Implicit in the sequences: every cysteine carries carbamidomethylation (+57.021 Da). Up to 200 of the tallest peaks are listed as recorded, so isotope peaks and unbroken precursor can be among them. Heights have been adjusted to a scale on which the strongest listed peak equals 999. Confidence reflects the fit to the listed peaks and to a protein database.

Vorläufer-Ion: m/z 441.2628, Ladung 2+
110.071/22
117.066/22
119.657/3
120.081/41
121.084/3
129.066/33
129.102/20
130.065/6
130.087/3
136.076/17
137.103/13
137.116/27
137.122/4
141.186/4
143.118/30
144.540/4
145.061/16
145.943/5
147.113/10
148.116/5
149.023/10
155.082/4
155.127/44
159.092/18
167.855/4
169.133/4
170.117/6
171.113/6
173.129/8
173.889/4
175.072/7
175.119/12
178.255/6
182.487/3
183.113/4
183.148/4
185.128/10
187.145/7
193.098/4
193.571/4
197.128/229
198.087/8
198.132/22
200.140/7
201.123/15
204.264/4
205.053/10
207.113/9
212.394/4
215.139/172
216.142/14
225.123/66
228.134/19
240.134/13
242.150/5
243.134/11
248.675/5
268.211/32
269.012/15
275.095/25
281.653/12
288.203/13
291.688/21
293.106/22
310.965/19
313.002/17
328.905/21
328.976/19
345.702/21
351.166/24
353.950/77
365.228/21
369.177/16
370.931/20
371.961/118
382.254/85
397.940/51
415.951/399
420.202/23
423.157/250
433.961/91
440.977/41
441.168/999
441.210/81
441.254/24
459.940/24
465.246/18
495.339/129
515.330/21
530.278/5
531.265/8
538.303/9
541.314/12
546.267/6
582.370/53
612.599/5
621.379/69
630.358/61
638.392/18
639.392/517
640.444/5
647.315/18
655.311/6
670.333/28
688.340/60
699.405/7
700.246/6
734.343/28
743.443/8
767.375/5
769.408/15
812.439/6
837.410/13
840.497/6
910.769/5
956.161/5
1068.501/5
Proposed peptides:
1. EIGSINLK[+8.0142] | 99%
Modifications: a heavy SILAC label on K8
Formula: C32[13C]6H68N8[15N]2O13
Monoisotopic mass: 880.5109 Da
Explained intensity: 27%
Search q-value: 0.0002
Protein match: Translocation protein SEC63 homolog (SEC63, Q9UGP8)
Organism: Homo sapiens
Residues the ladder does not order: E1-I2
Assignments:
y1-H2O: 137.116
y1: 155.127
a2: 215.139
a2 13C: 216.142
b2-H2O: 225.123
b2: 243.134
y2: 268.211
y5²⁺: 291.688
y3-NH3: 365.228
b4-H2O: 369.177
y3: 382.254
y4: 495.339
y5: 582.370
y6-H2O: 621.379
y6: 639.392

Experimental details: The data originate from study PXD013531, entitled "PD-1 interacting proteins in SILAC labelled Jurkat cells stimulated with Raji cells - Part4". Source species: Homo sapiens. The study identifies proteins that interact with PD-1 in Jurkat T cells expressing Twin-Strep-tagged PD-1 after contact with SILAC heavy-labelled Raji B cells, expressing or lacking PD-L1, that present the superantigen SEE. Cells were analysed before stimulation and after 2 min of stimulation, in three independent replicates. Experimental condition: strain: Jurkat T cells with heavy-labelled Raji B cells; material: PD-1-OST affinity-purified complexes from cell lysate; extract: Strep-Tactin affinity purification. The sample was digested using trypsin. MS instrument: Orbitrap Fusion Lumos. Fragment m/z values are singly charged equivalents where a charge could be assigned, and as recorded otherwise.